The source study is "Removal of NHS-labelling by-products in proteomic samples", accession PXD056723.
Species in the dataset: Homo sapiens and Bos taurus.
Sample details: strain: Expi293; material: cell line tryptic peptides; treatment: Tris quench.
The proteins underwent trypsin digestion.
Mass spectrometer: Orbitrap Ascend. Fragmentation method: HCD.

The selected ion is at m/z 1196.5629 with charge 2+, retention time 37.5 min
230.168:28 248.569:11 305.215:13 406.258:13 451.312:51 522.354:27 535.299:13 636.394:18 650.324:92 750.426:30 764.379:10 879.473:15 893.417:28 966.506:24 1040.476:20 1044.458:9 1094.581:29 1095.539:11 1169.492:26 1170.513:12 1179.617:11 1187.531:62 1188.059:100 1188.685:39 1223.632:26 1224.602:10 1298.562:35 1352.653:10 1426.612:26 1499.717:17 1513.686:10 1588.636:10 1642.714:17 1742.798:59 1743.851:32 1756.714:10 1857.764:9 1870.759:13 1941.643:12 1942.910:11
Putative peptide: (+304.21)-TEDGGEFEEGASENNAK(+304.21), probability 99%
Modified residues: a TMTpro tag on the N-terminus and a TMTpro tag on K17 | Elemental formula: C87[13C]14H156N22[15N]4O40 | Theoretical neutral mass: 2391.1323 Da | Share of listed intensity explained: 69% | Bonds covered: 14 of 16 | Measured neutral mass: 2391.111 Da | Order not shown by the fragments: G10-A11
Ions assigned:
230.168 28 unknown
248.569 11 unknown
305.215 13 unknown
406.258 13 b1
451.312 51 y1
522.354 27 y2
535.299 13 b2
636.394 18 y3
650.324 92 b3
750.426 30 y4
764.379 10 b5
879.473 15 y5
893.417 28 b6
966.506 24 y6
1040.476 20 b7
1044.458 9 unknown
1094.581 29 y8
1095.539 11 unknown
1169.492 26 unknown
1170.513 12 unknown
1179.617 11 unknown
1187.531 62 unknown
1188.059 100 p-NH3²⁺
1188.685 39 unknown
1223.632 26 y9
1224.602 10 unknown
1298.562 35 b9
1352.653 10 y10
1426.612 26 b11
1499.717 17 y11
1513.686 10 b12
1588.636 10 unknown
1642.714 17 b13
1742.798 59 y14
1743.851 32 unknown
1756.714 10 b14
1857.764 9 unknown
1870.759 13 b15
1941.643 12 unknown
1942.910 11 unknown